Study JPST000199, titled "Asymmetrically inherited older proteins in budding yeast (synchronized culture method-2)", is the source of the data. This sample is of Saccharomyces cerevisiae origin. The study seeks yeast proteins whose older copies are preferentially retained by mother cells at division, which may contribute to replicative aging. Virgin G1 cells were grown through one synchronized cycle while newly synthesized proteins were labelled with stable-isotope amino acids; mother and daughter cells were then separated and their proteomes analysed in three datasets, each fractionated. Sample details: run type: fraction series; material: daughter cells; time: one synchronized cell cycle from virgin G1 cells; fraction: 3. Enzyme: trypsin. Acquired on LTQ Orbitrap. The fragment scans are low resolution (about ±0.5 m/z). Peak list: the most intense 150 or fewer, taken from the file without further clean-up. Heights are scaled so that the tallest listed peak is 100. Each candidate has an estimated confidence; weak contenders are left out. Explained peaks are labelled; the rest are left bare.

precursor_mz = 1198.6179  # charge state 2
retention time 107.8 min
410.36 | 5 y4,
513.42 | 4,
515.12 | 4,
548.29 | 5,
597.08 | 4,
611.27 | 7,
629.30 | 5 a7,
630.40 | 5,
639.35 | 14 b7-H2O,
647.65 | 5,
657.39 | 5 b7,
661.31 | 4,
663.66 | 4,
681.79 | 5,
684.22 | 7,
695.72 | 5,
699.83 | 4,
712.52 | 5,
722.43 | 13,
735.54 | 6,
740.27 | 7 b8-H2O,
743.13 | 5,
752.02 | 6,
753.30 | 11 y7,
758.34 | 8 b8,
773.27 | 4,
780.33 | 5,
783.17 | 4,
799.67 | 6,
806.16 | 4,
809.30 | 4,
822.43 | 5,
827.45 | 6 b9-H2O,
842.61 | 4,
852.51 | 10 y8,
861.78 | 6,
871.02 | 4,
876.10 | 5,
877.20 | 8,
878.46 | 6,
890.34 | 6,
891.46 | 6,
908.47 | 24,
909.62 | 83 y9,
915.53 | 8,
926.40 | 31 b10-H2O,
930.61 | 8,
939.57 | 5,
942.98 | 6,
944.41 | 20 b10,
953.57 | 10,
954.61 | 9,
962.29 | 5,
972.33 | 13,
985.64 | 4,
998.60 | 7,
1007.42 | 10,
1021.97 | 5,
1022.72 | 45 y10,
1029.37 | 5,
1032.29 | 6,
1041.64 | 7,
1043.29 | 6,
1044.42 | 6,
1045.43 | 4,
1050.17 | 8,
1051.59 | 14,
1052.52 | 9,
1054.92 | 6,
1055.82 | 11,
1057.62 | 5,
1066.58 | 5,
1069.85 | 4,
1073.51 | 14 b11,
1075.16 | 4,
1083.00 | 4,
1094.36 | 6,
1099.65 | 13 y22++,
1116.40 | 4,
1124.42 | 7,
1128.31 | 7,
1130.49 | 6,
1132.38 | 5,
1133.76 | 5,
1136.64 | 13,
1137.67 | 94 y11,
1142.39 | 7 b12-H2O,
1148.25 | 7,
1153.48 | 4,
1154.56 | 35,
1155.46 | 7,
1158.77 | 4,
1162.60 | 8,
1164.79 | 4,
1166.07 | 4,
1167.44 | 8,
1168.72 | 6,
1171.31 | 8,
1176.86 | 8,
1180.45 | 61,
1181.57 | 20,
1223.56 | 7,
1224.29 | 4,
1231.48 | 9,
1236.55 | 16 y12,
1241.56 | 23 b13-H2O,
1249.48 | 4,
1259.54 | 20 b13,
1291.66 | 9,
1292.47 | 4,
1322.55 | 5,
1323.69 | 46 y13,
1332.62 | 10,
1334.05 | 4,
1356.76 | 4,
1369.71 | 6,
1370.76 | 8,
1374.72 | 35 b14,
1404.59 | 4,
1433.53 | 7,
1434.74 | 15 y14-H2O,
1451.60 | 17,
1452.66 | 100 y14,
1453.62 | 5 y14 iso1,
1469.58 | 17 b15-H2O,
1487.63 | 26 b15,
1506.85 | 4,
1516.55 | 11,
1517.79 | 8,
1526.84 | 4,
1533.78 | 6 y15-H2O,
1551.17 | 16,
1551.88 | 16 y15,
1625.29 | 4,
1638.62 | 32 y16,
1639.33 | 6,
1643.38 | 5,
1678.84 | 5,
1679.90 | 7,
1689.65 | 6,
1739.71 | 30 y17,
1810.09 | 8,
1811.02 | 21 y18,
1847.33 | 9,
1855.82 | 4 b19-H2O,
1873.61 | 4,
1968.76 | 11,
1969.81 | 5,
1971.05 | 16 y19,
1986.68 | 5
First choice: TPVGAC[+57.0215]ATSVESVDIGVETILSGK[+6.0201]
Assignment confidence: near certain, 99%
PTMs: carbamidomethylation on C6 and a heavy SILAC label on K24 | Calculated monoisotopic mass: 2395.2248 Da | Precursor error: -1.5 ppm | Intensity explained: 49% | Backbone bonds with an ion: 15 of 23 | Source protein: Fatty acid synthase subunit alpha (FAS2, P19097) | Protein positions: 1300-1323 | Neutral mass: 2395.221 Da | Residues the ladder does not order: T1-P2, V3-A5, E18-I20, L21-K24